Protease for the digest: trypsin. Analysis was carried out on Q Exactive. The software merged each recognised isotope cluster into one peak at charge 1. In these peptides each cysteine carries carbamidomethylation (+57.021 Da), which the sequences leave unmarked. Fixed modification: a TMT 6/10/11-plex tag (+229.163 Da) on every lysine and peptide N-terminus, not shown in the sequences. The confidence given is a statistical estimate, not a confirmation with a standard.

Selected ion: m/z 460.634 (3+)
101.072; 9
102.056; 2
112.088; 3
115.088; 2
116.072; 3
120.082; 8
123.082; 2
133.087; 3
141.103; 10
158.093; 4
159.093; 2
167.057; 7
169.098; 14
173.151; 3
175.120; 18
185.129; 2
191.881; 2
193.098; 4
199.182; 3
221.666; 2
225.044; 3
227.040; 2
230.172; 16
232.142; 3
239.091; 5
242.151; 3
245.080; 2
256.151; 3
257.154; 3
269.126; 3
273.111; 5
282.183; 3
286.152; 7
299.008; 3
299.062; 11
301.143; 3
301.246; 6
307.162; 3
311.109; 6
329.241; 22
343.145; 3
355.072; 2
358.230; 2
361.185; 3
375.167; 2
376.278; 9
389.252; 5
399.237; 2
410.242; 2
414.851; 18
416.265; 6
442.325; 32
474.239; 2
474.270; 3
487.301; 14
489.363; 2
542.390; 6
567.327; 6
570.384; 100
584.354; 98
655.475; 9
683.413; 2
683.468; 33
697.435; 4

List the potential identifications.
VLQLLPALQR
Assignment confidence: 99%

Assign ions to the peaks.
y(1) = 175.120, y(3) = 416.265, y(4) = 487.301, y(5) = 584.354, y(6) = 697.435, b(1) = 329.241, b(2) = 442.325, b(3) = 570.384, b(4) = 683.468, y(1)-NH3 = 158.093, y(2)-NH3 = 286.152, y(3)-NH3 = 399.237, y(5)-NH3 = 567.327, a(1) = 301.246, a(3) = 542.390, a(4) = 655.475, internal PA-CO = 141.103, internal PA = 169.098, internal AL = 185.129, internal LQ = 242.151, internal LPA = 282.183, internal PALQ = 410.242, immonium Q = 101.072, immonium R-NH3 = 112.088, tag ion = 230.172